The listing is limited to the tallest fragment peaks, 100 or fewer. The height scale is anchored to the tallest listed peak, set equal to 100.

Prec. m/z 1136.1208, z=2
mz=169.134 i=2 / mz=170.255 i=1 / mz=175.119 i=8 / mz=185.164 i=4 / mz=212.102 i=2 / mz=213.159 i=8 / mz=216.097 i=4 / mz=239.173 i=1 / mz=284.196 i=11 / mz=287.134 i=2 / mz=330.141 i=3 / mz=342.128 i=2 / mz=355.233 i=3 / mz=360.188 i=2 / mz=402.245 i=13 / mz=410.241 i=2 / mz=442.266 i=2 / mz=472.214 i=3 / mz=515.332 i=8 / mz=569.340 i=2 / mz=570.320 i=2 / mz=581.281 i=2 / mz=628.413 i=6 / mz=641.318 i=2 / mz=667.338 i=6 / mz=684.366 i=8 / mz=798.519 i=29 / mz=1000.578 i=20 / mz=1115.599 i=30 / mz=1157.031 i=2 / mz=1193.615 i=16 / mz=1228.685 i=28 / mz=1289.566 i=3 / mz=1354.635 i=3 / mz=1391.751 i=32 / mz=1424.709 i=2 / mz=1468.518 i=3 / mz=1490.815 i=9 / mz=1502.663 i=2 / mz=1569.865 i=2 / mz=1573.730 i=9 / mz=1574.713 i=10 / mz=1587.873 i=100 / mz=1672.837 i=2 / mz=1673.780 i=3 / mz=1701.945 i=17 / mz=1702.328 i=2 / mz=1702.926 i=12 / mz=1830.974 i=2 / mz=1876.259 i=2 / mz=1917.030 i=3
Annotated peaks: 175.119 [y1 +R]; 402.245 [y3 +NL]; 515.332 [y4 +L]; 628.413 [y5 +L]; 798.519 [y7 +GL]; 1000.578 [y9 +SD]; 1115.599 [y10 +D]; 1228.685 [y11 +L]; 1391.751 [y12 +Y]; 1490.815 [y13 +V]; 1587.873 [y14 +P]; 213.159 [b2 +VI]; 284.196 [b3 +A]; 355.233 [b4 +A]; 442.266 [b5 +S]; 570.320 [b6 +Q]; 684.366 [b7 +N]; 1569.865 [y14-H2O]; 667.338 [b7-NH3]; 185.164 [a2]; 212.102 [internal-NP]; 216.097 [internal-SQ]; 287.134 [internal-ASQ]; 330.141 [internal-SQN]
Peptide: VIAASQNPVYLDSDGLLLNLR (prob. 99%)
Mods: none
Formula: C101H167N27O32
Backbone bonds with an ion: 16 of 20
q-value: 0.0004
Source protein: Prohibitin (NEMVEDRAFT_v1g242223, A7S1L7)
Organism: Nematostella vectensis
Precursor neutral mass: 2270.227 Da
Order not shown by the fragments: V1-I2, S13-D14, G15-L16, N19-L20

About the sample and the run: In terms of species, the sample is from Nematostella vectensis. The protease used was trypsin. The measurements were made on Q Exactive. These are deconvoluted peaks, so an ion of higher charge, the precursor included, can appear at its 1+ m/z.